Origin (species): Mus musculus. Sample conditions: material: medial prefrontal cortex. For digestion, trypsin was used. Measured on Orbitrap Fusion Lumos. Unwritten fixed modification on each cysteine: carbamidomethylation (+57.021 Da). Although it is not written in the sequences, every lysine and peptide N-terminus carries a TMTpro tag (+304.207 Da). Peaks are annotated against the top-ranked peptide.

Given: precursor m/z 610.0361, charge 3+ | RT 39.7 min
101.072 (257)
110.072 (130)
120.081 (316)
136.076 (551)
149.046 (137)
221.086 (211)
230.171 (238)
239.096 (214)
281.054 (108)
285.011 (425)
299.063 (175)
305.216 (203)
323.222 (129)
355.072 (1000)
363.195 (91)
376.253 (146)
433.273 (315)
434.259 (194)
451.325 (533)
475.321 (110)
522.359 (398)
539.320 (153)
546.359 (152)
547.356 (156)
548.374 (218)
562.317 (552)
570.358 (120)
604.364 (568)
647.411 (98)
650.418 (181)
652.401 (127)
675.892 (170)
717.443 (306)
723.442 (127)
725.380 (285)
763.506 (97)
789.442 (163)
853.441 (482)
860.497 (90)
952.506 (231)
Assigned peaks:
precursor-17(3+): 604.364
b_2: 562.317
Imm-Y: 136.076
y_1: 451.325
b_4: 853.441
y_2: 522.359
b_3: 725.380
Imm-Q: 101.072
b_5: 952.506
whole tag: 305.216
b_1: 434.259
y_3: 650.418
y_4: 763.506
Likeliest peptide: EQYQVLIQAK (prob. 99%)
Precursor mass error: +6.2 ppm
Matched intensity: 45%
Backbone bonds with an ion: 9 of 9
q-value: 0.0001
Protein match: Cadherin-12 (Cdh12, Q5RJH3)
Position in protein: 231-240
Precursor neutral mass: 1827.086 Da